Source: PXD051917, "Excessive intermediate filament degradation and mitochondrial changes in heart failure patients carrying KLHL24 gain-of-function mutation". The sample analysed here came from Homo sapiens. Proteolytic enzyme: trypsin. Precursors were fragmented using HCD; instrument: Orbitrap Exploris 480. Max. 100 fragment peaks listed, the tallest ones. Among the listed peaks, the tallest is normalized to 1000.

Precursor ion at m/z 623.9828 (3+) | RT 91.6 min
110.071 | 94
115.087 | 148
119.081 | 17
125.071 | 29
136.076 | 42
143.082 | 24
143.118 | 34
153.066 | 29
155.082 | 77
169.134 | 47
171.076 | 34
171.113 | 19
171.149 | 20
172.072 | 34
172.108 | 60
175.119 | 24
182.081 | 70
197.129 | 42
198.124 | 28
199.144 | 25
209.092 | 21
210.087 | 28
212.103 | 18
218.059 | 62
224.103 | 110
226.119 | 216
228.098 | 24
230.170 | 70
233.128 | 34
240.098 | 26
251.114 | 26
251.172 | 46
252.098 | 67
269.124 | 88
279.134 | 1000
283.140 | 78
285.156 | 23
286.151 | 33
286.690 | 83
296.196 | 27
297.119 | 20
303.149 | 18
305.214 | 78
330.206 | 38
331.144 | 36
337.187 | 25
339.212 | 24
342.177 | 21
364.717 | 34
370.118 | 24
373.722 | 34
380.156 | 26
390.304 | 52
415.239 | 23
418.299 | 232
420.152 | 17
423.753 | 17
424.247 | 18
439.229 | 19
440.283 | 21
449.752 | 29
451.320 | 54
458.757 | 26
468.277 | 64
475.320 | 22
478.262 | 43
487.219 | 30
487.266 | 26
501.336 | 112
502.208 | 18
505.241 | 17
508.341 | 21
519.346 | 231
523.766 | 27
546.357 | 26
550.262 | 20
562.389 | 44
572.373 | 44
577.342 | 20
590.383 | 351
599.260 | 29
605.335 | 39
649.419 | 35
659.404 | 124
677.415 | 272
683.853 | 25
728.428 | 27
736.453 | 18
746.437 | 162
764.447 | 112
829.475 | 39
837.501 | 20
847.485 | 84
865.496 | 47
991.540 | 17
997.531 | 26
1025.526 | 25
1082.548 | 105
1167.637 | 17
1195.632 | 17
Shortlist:
* (tmtpro)-LTASSTC(cam)GLNGPQPY [0.99]
Modifications: a TMTpro tag on the N-terminus and carbamidomethylation on C7; Molecular formula: C74[13C]7H129N19[15N]2O27S; Monoisotopic mass: 1868.9263 Da; Error: +0.1 ppm; Intensity explained: 65%; Cleavages seen: 11 of 14; Observed mass: 1868.927 Da; Termini: one end was not made by the enzyme; Residues whose order the peaks leave open: N10-Q13
Fragment matches:
279.134 y2
590.383 b3
677.415 b4
418.299 b1
519.346 b2
226.119 internal-PQ
746.437 b5-18
659.404 b4-18
764.447 b5
501.336 b2-18
1082.548 b8
269.124 internal-NGP
847.485 b6-18
305.214 cleaved tag
283.140 internal-GPQ
155.082 internal-GP
182.081 y1
218.059 internal-C(cam)G
390.304 a1
865.496 b6
572.373 b3-18
562.389 a3
136.076 immonium Y
331.144 internal-C(cam)GL
649.419 a4
143.118 internal-GL-28
172.072 internal-NG
487.219 y4-17
198.124 internal-PQ-28
997.531 a7
1025.526 b7
285.156 internal-GLN
342.177 internal-GLNG
837.501 a6
171.113 internal-GL
736.453 a5
1195.632 b9
1167.637 a9